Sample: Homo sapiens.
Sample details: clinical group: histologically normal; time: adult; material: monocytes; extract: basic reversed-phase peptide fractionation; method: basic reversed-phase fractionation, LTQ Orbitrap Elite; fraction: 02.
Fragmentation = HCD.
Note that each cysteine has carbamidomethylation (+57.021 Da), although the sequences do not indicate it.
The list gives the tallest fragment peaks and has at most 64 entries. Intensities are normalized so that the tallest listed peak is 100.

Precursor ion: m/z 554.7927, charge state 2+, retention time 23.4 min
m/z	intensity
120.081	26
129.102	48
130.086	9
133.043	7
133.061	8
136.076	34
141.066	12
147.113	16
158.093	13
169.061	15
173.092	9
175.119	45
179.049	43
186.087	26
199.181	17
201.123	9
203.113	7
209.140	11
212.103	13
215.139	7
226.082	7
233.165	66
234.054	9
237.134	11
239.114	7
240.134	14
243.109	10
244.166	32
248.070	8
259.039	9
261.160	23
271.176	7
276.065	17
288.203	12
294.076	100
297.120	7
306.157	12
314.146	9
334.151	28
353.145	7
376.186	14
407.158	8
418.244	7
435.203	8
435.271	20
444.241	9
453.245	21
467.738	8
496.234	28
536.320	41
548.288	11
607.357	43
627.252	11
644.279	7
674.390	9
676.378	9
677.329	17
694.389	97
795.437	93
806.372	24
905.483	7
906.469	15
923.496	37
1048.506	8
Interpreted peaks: 175.119 is y1, 288.203 is y2, 435.271 is y3, 536.320 is y4, 607.357 is y5, 694.389 is y6, 795.437 is y7, 923.496 is y8, 186.087 is b2, 314.146 is b3, 271.176 is y2-NH3, 418.244 is y3-NH3, 676.378 is y6-H2O, 905.483 is y8-H2O, 906.469 is y8-NH3, 453.245 is y8-H2O++, 169.061 is b2-NH3, 297.120 is b3-NH3, 158.093 is a2, 173.092 is int(AT), 233.165 is int(FL-CO), 243.109 is int(NQ), 261.160 is int(FL), 120.081 is immonium F
Leading candidate: ANQTSATFLR
Assignment confidence: very strong, 99%
Mass error: +3.2 ppm
Backbone bonds with an ion: 8 of 9
Protein match: 26S proteasome regulatory subunit 4 (PSMC1, P62191)
Position in protein: 240-249
Species: Homo sapiens
Neutral mass: 1107.571 Da